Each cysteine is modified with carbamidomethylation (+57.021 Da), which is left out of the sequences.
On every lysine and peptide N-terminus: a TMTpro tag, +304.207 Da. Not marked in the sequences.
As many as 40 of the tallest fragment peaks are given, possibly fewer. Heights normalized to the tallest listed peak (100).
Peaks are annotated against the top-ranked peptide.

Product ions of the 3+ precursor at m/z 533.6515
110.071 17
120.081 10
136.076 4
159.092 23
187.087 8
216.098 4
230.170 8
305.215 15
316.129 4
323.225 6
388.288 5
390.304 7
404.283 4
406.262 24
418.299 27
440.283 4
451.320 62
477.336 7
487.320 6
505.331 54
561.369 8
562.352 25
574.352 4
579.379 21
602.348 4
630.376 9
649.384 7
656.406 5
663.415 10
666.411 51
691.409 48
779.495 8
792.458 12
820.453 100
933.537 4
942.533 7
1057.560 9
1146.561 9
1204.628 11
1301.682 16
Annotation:
451.320  y1
579.379  y2
666.411  y3
779.495  y4
406.262  b1
505.331  b2
691.409  b3
820.453  b4
933.537  b5
561.369  y2-H2O
562.352  y2-NH3
649.384  y3-NH3
487.320  b2-H2O
477.336  a2
663.415  a3
792.458  a4
216.098  SQ internal
316.129  WE internal
159.092  imm(W)
305.215  intact tag
Suggested sequence: TVWEISQK
Confidence: very strong
Molecular formula: C61[13C]14H121N13[15N]4O20 | Calculated monoisotopic mass: 1597.9325 Da | Error: +0.1 ppm | Cleavages seen: 7 of 7 | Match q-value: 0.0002 | Protein: Ribonucleoside-diphosphate reductase (Rrm1, A0A8I5Y915) | Location: 686-693 | Protein's organism: Rattus norvegicus

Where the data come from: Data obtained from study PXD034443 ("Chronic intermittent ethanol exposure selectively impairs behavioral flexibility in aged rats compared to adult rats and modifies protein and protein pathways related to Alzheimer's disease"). Species sampled: Rattus norvegicus. Sample details: material: hippocampus; time: young adult (8 weeks old at start); tmt mix: ethanol gavage and water gavage rats; fraction: 10. Cleavage enzyme: trypsin. These spectra were measured on Q Exactive HF.